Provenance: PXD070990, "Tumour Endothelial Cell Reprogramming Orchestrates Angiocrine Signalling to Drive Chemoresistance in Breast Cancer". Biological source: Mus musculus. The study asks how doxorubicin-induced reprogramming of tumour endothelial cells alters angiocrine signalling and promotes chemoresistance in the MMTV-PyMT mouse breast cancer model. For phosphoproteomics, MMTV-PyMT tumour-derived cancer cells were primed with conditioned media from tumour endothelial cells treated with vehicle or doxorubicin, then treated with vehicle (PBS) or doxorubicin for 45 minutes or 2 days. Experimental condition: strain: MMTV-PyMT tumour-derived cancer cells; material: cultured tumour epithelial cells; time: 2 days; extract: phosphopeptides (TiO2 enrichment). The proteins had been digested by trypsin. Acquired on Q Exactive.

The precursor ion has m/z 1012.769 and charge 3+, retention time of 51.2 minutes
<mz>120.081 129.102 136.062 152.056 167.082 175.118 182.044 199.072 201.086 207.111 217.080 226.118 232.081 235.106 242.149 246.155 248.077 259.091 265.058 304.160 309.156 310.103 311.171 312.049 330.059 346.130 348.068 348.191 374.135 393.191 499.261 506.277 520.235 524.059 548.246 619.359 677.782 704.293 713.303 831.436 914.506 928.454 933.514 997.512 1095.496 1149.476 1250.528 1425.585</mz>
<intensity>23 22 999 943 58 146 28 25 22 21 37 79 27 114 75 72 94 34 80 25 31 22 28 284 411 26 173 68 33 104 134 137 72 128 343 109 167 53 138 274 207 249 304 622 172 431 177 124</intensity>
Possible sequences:
- DM(+15.99)PHPLAGSSSEEAVGGDSTPS(+79.97)PDLLM(+15.99)AR | fairly confident
Intensity explained: 34%; Cleavages seen: 9 of 28; Source protein: Sorting nexin-30 (Snx30, Q8CE50); Organism: Mus musculus; Precursor neutral mass: 3035.285 Da
Ion assignments: 997.512: y(9)-H3PO4 | 548.246: y(9)++ | 831.436: y(7) | 1095.496: y(9) | 677.782: b(13)++ | 175.118: y(1) | 713.303: b(14)++ | 506.277: y(4) | 499.261: y(9)-H3PO4++ | 1425.585: b(14) | 619.359: y(5) | 393.191: y(3) | 242.149: internal LAG | 246.155: y(2) | 704.293: b(14)-H2O++ | 199.072: b(2)-CH4SO